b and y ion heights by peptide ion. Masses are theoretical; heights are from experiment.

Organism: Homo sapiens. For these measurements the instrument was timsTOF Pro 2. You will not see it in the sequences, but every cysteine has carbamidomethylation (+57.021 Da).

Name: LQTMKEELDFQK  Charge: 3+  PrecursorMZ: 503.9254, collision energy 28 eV
242.150 ... 34 = b2
343.198 ... 14 = b3
422.240 ... 16 = y3
518.769 ... 21 = y8++
537.267 ... 27 = y4
584.289 ... 24 = y9++
618.302 ... 14 = b10++
634.813 ... 100 = y10++
650.351 ... 28 = y5
682.332 ... 7 = b11++
698.842 ... 24 = y11++
731.376 ... 12 = b6
779.393 ... 22 = y6
860.418 ... 7 = b7
908.436 ... 37 = y7
1036.531 ... 9 = y8
1088.529 ... 12 = b9
1167.571 ... 2 = y9
1235.598 ... 3 = b10
1268.619 ... 7 = y10

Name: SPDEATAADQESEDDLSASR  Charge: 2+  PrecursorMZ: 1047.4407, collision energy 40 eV
300.119 ... 89 = b3
500.199 ... 29 = b5
601.246 ... 29 = b6
648.331 ... 48 = y6
672.284 ... 60 = b7
743.321 ... 16 = b8
763.358 ... 100 = y7
858.348 ... 73 = b9
986.406 ... 61 = b10
1108.475 ... 73 = y10

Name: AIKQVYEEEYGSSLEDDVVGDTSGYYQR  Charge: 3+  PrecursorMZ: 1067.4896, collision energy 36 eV
303.178 ... 29 = y2
466.241 ... 24 = y3
540.350 ... 44 = b5
573.265 ... 38 = y10++
622.799 ... 72 = y11++
629.304 ... 27 = y4
680.312 ... 37 = y12++
686.326 ... 31 = y5
699.333 ... 69 = b12++
703.414 ... 58 = b6
773.358 ... 39 = y6
802.347 ... 100 = y14++
832.456 ... 31 = b7
863.912 ... 84 = b15++
874.405 ... 43 = y7
902.405 ... 39 = y16++
921.426 ... 36 = b16++
961.499 ... 58 = b8
978.939 ... 65 = b17++
989.432 ... 46 = y8
1028.473 ... 26 = b18++
1046.454 ... 79 = y9
1055.964 ... 62 = y19++
1078.007 ... 81 = b19++
1090.542 ... 53 = b9
1106.518 ... 40 = b20++
1145.522 ... 81 = y10
1164.032 ... 27 = b21++
1214.556 ... 66 = b22++
1244.591 ... 42 = y11
1253.605 ... 56 = b10
1258.072 ... 22 = b23++
1286.582 ... 30 = b24++
1359.618 ... 44 = y12
1368.114 ... 34 = b25++
1474.645 ... 22 = y13
1513.675 ... 77 = b27++

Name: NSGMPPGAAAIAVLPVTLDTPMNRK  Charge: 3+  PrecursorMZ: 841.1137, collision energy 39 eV
259.104 ... 91 = b3
373.703 ... 77 = y6++
390.144 ... 48 = b4
487.197 ... 29 = b5
548.297 ... 29 = y4
636.342 ... 52 = y11++
645.350 ... 48 = y5
712.308 ... 65 = b8
742.419 ... 18 = y13++
746.398 ... 48 = y6
777.937 ... 38 = y14++
783.345 ... 39 = b9
861.425 ... 46 = y7
905.516 ... 35 = y17++
941.035 ... 40 = y18++
969.546 ... 36 = y19++
974.509 ... 40 = y8
1018.072 ... 48 = y20++
1038.504 ... 36 = b12
1066.599 ... 100 = y21++
1075.556 ... 23 = y9
1160.629 ... 10 = y23++
1174.625 ... 18 = y10
1271.678 ... 42 = y11